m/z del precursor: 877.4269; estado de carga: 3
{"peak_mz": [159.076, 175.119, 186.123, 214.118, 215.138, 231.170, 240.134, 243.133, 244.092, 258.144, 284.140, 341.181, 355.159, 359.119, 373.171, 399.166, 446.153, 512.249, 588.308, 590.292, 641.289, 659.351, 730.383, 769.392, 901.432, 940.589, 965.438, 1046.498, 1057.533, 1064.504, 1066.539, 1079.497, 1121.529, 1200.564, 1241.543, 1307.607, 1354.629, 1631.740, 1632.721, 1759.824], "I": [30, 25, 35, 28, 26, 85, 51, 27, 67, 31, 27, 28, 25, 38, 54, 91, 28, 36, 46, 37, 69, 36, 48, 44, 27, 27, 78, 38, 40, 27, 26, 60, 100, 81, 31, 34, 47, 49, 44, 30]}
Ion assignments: 231.170 y2, 159.076 b2, 258.144 b3, 373.171 b4, 1241.543 b12, 1354.629 b13, 1631.740 b16, 1759.824 b17, 1079.497 b20^2+, 1200.564 b22^2+, 240.134 b3-18, 355.159 b4-18, 399.166 internal PWD, 512.249 internal PWDI, 641.289 internal PWDIE
Candidate: GTVDVSGLMHEDIGGYKPWDIEIV
Estimated probability: 0.90
Alternative assignments: none
Modifications: none
Calculated mass: 2629.2734 Da
Share of listed intensity explained: 44%
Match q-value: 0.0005
Neutral mass: 2629.259 Da
Peptide ends: one end was not made by the enzyme
Order not fixed by the main ion series: G1-T2, V5-D12, G14-Y16, P18-D20, I21-E22, I23-V24

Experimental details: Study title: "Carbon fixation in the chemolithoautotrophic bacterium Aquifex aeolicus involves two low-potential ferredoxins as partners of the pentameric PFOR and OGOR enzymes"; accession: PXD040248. Source organism: Aquifex aeolicus. Sample details: strain: VF5; material: cells; medium: SME mineral medium with thiosulfate under H2/CO2; time: late exponential phase; extract: total protein extract (5% SDS), S-Trap digestion. Enzyme: trypsin. Setup: Q Exactive, HCD.